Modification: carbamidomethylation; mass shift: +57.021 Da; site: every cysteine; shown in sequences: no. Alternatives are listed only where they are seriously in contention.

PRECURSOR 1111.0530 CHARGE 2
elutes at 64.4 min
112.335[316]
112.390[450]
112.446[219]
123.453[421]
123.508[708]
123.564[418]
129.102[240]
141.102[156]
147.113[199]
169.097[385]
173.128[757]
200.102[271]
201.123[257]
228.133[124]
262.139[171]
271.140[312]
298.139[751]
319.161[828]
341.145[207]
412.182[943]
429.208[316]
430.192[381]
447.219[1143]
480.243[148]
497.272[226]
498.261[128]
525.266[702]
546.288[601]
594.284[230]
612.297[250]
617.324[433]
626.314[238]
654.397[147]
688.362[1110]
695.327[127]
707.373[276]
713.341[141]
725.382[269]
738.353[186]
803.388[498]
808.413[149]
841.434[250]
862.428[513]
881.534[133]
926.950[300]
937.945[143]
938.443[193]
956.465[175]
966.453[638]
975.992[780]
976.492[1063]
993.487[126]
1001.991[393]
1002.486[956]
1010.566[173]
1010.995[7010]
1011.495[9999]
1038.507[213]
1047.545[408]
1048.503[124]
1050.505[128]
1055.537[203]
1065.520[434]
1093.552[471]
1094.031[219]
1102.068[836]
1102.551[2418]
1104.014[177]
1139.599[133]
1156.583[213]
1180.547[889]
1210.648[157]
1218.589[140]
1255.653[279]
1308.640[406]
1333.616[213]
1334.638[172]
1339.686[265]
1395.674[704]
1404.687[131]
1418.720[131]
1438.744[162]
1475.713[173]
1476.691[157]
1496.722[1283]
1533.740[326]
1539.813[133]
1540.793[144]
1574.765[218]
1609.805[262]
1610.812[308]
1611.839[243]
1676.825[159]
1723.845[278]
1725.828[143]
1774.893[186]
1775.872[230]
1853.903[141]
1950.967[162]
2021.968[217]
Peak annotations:
  147.113 y1+
  262.139 y2+
  319.161 y3+
  447.219 y4+
  546.288 y5+
  617.324 y6+
  688.362 y7+
  803.388 y8+
  966.453 y9+
  1065.520 y10+
  1180.547 y11+
  1308.640 y12+
  1395.674 y13+
  1496.722 y14+
  1609.805 y15+
  1723.845 y16+
  862.428 y16++
  926.950 y17++
  1010.995 y19++
  201.123 b2+
  498.261 b5+
  612.297 b6+
  725.382 b7+
  1156.583 b11+
  1255.653 b12+
  1418.720 b13+
  1533.740 b14+
  1774.893 b17+
  129.102 y1-H2O+
  429.208 y4-H2O+
  430.192 y4-NH3+
  1048.503 y10-NH3+
  1001.991 y19-H2O++
  1002.486 y19-NH3++
  480.243 b5-H2O+
  594.284 b6-H2O+
  707.373 b7-H2O+
  808.413 b8-H2O+
  173.128 a2+
  141.102 PA-CO internal
  169.097 PA internal
  228.133 NI internal
  298.139 PAE internal
  412.182 PAEN internal
  525.266 PAENI internal
  626.314 PAENIT internal
  1011.495 y19++ isotope
  1610.812 y15+ isotope
Match: SIPAENITSKDVYDAAVQGDK (0.99)
PTMs: none; Molecular formula: C95H153N25O36; Theoretical neutral mass: 2220.0910 Da; Precursor error: +0.2 ppm; Cleavages seen: 18 of 20; Residues whose order the peaks leave open: S1-I2, P3-A4

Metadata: Protease used: trypsin. The spectra come from Orbitrap Exploris 480, and fragmentation was by HCD.